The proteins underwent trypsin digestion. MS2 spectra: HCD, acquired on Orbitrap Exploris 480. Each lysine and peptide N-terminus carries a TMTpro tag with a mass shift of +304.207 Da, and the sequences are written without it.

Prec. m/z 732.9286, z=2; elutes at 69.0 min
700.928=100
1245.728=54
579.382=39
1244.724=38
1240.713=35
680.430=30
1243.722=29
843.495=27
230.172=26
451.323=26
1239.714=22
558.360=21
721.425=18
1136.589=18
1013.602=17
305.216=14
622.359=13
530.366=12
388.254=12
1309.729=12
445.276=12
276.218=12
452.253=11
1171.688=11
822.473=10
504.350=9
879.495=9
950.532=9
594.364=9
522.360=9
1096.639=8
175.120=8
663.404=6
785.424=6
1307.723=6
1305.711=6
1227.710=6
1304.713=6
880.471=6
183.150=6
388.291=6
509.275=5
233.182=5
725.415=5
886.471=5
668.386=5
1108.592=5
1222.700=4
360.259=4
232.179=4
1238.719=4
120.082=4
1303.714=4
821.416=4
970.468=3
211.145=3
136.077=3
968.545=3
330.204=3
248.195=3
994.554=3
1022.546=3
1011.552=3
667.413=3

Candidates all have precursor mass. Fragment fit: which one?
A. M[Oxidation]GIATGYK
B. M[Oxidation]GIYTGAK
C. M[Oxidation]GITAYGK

The answer is B, M[Oxidation]GIYTGAK.

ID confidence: near certain, 99%
Matched peaks: 451.323: y1 +K; 522.360: y2 +A; 579.382: y3 +G; 680.430: y4 +T; 843.495: y5 +Y; 1013.602: y7 +GI; 452.253: b1 +M[Oxidation]; 509.275: b2 +G; 622.359: b3 +I; 785.424: b4 +Y; 886.471: b5 +T; 504.350: y2-H2O; 663.404: y4-NH3; 445.276: b2-CH4SO; 558.360: b3-CH4SO; 721.425: b4-CH4SO; 822.473: b5-CH4SO; 879.495: b6-CH4SO; 950.532: b7-CH4SO; 594.364: a3; 700.928: precursor-CH4SO^2; 136.077: imm. Y; 305.216: cleaved tag